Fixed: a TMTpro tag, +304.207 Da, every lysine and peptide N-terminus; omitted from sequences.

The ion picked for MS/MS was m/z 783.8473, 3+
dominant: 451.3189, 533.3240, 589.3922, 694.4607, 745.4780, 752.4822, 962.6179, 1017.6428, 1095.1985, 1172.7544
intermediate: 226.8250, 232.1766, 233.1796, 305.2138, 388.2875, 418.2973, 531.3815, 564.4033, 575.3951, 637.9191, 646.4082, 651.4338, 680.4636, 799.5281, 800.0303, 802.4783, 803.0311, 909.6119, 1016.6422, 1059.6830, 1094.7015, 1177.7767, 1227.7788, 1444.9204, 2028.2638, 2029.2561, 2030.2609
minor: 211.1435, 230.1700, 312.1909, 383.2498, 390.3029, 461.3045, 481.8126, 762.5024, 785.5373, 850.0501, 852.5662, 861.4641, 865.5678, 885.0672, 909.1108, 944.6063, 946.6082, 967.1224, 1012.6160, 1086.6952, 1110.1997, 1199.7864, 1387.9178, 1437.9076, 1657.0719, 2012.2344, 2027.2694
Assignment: LDLVKPLPLTSLK
Probability correct: 0.99
Next best: none in contention
Modifications: only the fixed ones | Elemental formula: C92[13C]21H196N18[15N]6O27 | Theoretical neutral mass: 2348.5228 Da | Intensity explained: 60% | Backbone bonds with an ion: 12 of 12 | Protein match: Bdellovibrio beta-sandwich domain-containing protein (Bd1369, Q6MN91) | Residues: 67-79 | Species: Bdellovibrio bacteriovorus | Order not shown by the fragments: none
Peak annotations: int. PL = 211.1435, whole tag = 305.2138, int. PLT = 312.1909, a1 = 390.3029, b1 = 418.2973, y1 = 451.3189, y6^2+ = 481.8126, b2 = 533.3240, y2 = 564.4033, b5^2+ = 589.3922, b6^2+ = 637.9191, b3 = 646.4082, y3 = 651.4338, b7^2+ = 694.4607, b4 = 745.4780, y4 = 752.4822, b9^2+ = 799.5281, b9^2+ iso1 = 800.0303, y9^2+ = 803.0311, b10^2+ = 850.0501, y10^2+ = 852.5662, y5 = 865.5678, y11^2+ = 909.1108, y11^2+ iso1 = 909.6119, y6-H2O = 944.6063, y6 = 962.6179, y8 = 1172.7544, b5 = 1177.7767, b7 = 1387.9178

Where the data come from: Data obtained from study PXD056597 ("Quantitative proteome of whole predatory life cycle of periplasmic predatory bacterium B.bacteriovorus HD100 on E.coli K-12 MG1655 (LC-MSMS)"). The specimen is from Bdellovibrio bacteriovorus HD100. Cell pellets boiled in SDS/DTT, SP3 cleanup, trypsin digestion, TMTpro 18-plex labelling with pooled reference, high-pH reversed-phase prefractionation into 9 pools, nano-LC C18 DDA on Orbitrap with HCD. The sample: strain: HD100 and K-12 MG1655; material: cell pellet; genotype: wild type; medium: Ca/HEPES buffer. Protease used: trypsin. Recorded on Orbitrap Fusion Lumos.